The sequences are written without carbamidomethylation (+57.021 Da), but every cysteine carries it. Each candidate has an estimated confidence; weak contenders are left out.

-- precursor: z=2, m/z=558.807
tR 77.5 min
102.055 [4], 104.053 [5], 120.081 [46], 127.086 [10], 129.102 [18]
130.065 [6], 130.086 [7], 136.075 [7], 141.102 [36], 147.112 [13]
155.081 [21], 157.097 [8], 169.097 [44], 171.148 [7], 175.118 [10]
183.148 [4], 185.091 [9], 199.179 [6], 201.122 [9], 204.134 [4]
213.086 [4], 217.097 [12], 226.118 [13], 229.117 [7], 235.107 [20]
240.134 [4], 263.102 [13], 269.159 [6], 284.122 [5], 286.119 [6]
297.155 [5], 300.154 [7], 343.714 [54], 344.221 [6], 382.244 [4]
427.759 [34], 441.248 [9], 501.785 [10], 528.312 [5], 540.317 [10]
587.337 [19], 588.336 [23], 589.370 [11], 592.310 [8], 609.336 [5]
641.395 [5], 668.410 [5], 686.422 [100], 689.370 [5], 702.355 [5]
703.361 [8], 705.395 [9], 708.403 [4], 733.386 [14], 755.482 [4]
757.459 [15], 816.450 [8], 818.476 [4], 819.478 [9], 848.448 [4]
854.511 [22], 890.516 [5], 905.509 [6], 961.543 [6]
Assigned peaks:
147.11 y1 +K
589.37 y5
686.42 y6 +P
343.71 y6++
757.46 y7 +A
854.51 y8 +P
427.76 y8++
263.10 b2 +FD
129.10 y1-H2O
130.09 y1-NH3
235.11 a2
141.10 int PA-CO
169.10 int PA
185.09 int DP-CO
213.09 int DP
284.12 int DPA
441.25 int PPFV
540.32 int PPFVV
609.34 int PAPPFV
120.08 imm. F
Best match: FDPAPPFVVK
Confidence: 99%
Other possibilities: none
Modifications: none; Formula: C56H81N11O13; Intensity explained: 59%; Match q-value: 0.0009; Taxon: Marchantia polymorpha; Order taken from the database: F1-D2, P6-V9

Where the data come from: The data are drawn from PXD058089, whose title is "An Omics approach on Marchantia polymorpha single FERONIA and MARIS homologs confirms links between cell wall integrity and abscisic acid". Organism of origin: Marchantia polymorpha. Recorded for this sample: run type: fraction series; material: thallus with rhizoids; pooled conditions: Tak-1, Tak-2, Mpfer-1, Mpmri-1; extract: strong cation exchange fractionation; fraction: SCX fraction 7. Protein digestion was performed with trypsin. MS/MS on Q Exactive Plus, fragmentation by HCD.